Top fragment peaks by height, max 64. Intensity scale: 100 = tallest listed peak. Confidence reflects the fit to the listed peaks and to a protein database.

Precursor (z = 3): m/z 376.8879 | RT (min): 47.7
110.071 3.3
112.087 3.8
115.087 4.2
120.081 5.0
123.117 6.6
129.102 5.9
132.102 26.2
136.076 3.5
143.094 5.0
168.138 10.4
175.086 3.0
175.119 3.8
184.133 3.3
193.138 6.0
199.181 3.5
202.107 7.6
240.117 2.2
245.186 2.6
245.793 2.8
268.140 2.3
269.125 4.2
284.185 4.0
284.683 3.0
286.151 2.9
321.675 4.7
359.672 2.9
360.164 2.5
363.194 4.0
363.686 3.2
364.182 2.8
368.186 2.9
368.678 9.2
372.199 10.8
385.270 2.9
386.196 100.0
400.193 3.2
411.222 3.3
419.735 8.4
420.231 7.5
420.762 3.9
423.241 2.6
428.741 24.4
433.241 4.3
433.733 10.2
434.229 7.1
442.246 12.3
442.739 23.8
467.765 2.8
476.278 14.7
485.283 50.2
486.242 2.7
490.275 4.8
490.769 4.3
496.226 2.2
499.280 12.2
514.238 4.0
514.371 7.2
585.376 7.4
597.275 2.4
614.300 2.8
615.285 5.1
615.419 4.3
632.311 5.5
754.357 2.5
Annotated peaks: [(132.102, "y1"), (245.186, "y2"), (514.371, "y4"), (615.419, "y5"), (286.151, "b2"), (400.193, "b3"), (514.238, "b4"), (615.285, "b5"), (386.196, "b6 2+"), (442.739, "b7 2+"), (499.280, "b8 2+"), (268.140, "b2-H2O"), (269.125, "b2-NH3"), (496.226, "b4-H2O"), (597.275, "b5-H2O"), (754.357, "b6-NH3"), (433.733, "b7-H2O 2+"), (434.229, "b7-NH3 2+"), (490.275, "b8-H2O 2+"), (490.769, "b8-NH3 2+"), (372.199, "a3"), (486.242, "a4"), (485.283, "internal NTRL"), (112.087, "Imm-R-NH3")]
Rank 1: ERNNTRLLL
Assignment confidence: high, 99%
Could also be: -
PTMs: none; Elemental formula: C47H85N17O15; Bond coverage: 7 of 8; Measured neutral mass: 1127.642 Da; Order not fixed by the main ion series: E1-R2

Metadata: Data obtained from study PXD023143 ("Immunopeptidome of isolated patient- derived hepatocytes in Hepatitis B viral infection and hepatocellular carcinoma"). This one is from Homo sapiens. Sample details: extract: HLA-I bound peptides (immunoprecipitation). Digestion protocol: none (no protease). Spectra were acquired by HCD fragmentation; the instrument was Orbitrap Fusion Lumos.